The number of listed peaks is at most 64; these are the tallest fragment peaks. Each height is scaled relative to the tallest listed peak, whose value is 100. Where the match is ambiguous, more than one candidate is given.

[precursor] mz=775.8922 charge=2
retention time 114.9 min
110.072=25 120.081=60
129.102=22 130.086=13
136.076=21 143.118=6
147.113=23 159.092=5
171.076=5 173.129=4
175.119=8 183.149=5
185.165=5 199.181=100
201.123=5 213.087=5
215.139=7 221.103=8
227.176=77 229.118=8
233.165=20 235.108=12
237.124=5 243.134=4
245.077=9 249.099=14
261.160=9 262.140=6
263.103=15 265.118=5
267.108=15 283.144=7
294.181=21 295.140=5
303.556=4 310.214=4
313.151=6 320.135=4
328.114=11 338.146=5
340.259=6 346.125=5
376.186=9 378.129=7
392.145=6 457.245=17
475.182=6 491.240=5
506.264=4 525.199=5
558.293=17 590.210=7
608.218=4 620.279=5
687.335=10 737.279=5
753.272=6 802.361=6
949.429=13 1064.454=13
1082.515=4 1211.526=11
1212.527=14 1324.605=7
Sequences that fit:
#1 LLLFDFDETYFK (0.99)
PTMs: none; Mass error: -0.4 ppm; Explained intensity: 73%; Bond coverage: 10 of 11; Stretches of unproven order: none
Peak labels: Imm-F = 120.081, y1-H2O = 129.102, y1-NH3 = 130.086, Imm-Y = 136.076, y1 = 147.113, a2 = 199.181, b2 = 227.176, internal LF-CO = 233.165, internal FD-CO = 235.108, internal TY-CO = 237.124, internal DE = 245.077, internal LF = 261.160, internal FD = 263.103, internal TY = 265.118, y2 = 294.181, internal DET-H2O = 328.114, b3 = 340.259, internal DET = 346.125, internal LFD = 376.186, internal DFD = 378.129, internal FDE = 392.145, y3 = 457.245, internal FDFD = 525.199, y4 = 558.293, y5 = 687.335, y6 = 802.361, y7 = 949.429, y8 = 1064.454, y9 = 1211.526, y9 isotope = 1212.527, y10 = 1324.605

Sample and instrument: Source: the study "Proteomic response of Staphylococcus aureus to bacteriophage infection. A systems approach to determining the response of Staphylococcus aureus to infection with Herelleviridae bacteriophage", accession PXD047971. Sample organism: Staphylococcus aureus. Conditions of this sample: strain: SA191REV (sequence type 239); material: cells; medium: LB. Peptides were generated by digestion with trypsin. Analysis was carried out on Q Exactive HF.